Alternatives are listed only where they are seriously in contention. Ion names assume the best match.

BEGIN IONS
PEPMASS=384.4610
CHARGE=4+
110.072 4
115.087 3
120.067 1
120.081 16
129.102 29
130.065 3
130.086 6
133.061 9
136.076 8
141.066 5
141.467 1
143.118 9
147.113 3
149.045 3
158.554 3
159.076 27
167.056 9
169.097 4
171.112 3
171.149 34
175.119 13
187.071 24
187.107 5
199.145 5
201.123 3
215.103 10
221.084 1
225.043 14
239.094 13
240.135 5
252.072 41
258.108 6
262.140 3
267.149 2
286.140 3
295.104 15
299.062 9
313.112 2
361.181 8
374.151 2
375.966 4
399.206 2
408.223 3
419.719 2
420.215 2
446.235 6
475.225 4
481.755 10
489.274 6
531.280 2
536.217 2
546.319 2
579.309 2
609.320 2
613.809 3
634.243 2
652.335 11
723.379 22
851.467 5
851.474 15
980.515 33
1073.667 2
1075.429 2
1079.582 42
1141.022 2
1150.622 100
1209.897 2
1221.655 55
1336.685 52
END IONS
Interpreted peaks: 1150.622 [y10]; 1221.655 [y11]; 1336.685 [y12]; 1079.582 [y9]; 171.149 [a2]; 980.515 [y8]; 159.076 [internal-DA-CO]; 187.071 [internal-DA]; 723.379 [y6]; 851.474 [y7]; 175.119 [y1]; 652.335 [y5]; 215.103 [internal-VD]; 481.755 [y8-H2O++]; 143.118 [internal-AV-CO]; 136.076 [immonium Y]; 361.181 [y3]; 258.108 [internal-DAA]; 489.274 [y4]; 446.235 [y12+++]; 187.107 [internal-VD-CO]; 199.145 [b2]; 286.140 [internal-VDA]; 171.112 [internal-AV]; 579.309 [b11-NH3++]
Proposed peptide: VVDAAVEKAYKGER (prob. 0.99)
Mods: none
Chemical formula: C67H111N19O22
Precursor error: -0.1 ppm
Explained intensity: 67%
Bonds covered: 11 of 13
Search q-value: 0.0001
Protein match: Isocitrate dehydrogenase [NADP] (icd, P08200)
Species: Escherichia coli

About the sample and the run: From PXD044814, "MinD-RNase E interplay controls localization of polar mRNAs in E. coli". organism=Escherichia coli. Sample details: strain: chi1488 (minicell-producing); material: minicells (cell poles); extract: anti-GFP pull-down of MS2-GFP-bound RNA, on-bead tryptic digest. Enzyme used for proteolysis: trypsin. Which instrument? Q Exactive Plus. The software merged each recognised isotope cluster into one peak at charge 1.